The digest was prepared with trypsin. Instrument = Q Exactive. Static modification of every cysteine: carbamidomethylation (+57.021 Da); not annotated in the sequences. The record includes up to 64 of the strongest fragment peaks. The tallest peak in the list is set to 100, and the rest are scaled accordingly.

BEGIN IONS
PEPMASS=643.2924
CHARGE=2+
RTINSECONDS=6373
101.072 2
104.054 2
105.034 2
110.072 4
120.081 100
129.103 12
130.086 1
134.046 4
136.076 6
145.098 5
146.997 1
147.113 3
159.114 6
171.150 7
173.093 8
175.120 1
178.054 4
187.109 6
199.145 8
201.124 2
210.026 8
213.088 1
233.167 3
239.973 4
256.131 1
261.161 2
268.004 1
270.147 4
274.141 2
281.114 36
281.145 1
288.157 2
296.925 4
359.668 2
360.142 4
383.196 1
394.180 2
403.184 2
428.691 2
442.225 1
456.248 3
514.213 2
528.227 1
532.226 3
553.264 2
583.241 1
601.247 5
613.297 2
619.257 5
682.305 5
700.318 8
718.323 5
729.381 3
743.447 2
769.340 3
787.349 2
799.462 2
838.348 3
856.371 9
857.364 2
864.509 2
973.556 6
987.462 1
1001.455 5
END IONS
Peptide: TATEESVSSLFD 0.99
Share of listed intensity explained: 62%
Peak assignments: y1 = 134.046; y2 = 281.114; b2 = 173.093; b3 = 274.141; b4 = 403.184; b5 = 532.226; b6 = 619.257; b7 = 718.323; b3-H2O = 256.131; b5-H2O = 514.213; b6-H2O = 601.247; b7-H2O = 700.318; b8-H2O = 787.349; b10-H2O = 987.462; a2 = 145.098; int. SV-CO = 159.114; int. SV = 187.109; int. SL = 201.124; int. LF-CO = 233.167; int. LF = 261.161; int. SSL-H2O = 270.147; int. SSL = 288.157; int. TEE = 360.142; imm(F) = 120.081